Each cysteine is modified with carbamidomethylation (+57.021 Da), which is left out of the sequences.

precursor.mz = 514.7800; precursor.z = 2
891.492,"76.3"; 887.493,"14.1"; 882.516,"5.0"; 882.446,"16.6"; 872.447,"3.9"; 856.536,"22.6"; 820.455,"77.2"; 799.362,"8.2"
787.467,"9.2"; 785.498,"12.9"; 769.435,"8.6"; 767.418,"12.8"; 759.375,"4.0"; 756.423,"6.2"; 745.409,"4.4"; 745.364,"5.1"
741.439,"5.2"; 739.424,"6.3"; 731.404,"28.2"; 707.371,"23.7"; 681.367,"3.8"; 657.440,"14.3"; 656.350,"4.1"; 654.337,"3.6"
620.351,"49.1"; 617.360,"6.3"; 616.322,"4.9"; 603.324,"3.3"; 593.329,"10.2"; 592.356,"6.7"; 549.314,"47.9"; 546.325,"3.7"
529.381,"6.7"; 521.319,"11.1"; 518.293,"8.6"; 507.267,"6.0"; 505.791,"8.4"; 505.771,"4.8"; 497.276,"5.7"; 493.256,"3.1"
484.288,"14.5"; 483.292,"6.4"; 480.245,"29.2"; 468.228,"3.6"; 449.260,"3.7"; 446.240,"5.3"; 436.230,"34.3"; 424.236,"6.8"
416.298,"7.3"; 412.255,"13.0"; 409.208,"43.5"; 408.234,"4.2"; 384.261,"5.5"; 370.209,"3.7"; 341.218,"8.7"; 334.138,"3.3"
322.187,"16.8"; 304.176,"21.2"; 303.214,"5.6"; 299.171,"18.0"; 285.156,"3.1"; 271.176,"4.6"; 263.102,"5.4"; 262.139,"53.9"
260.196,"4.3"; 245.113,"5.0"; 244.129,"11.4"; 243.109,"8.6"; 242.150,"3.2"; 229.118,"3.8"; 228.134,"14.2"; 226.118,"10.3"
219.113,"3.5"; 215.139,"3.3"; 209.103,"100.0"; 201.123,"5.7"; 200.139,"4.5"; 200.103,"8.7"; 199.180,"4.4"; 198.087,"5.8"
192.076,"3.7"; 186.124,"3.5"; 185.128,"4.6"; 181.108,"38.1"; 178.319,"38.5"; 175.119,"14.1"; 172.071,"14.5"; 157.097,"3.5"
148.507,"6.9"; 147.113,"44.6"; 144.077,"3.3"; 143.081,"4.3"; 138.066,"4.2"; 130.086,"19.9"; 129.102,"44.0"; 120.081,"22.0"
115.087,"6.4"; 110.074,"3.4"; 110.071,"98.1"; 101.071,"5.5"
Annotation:
110.071 imm(H)
120.081 imm(F)
129.102 y1-H2O
130.086 y1-NH3
147.113 y1
181.108 a2
185.128 internal AI
200.139 internal IN-CO
209.103 b2
219.113 internal AF
228.134 internal IN
244.129 y2-H2O
245.113 y2-NH3
262.139 y2
263.102 internal FD
299.171 internal AIN
304.176 b3-H2O
322.187 b3
334.138 internal AFD
341.218 internal INI
408.234 a4
409.208 y3
412.255 internal AINI
436.230 b4
446.240 internal NIAF
480.245 y4
505.771 precursor-H2O++
521.319 a5
549.314 b5
592.356 a6
593.329 y5
603.324 b6-NH3
620.351 b6
707.371 y6
739.424 a7
767.418 b7
820.455 y7
882.446 b8
891.492 y8
Match: HAINIAFDK
Match probability: 99%
Modifications: none; Precursor error: +0.4 ppm; Explained intensity: 69%; Bonds covered: 8 of 8; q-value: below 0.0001

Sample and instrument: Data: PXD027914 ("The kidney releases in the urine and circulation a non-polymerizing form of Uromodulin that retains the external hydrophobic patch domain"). Sample details: organism: Homo sapiens; method: Orbitrap Fusion Lumos, trypsin digest, EThcD. Enzyme used for proteolysis: trypsin. Note that fragmentation was by HCD.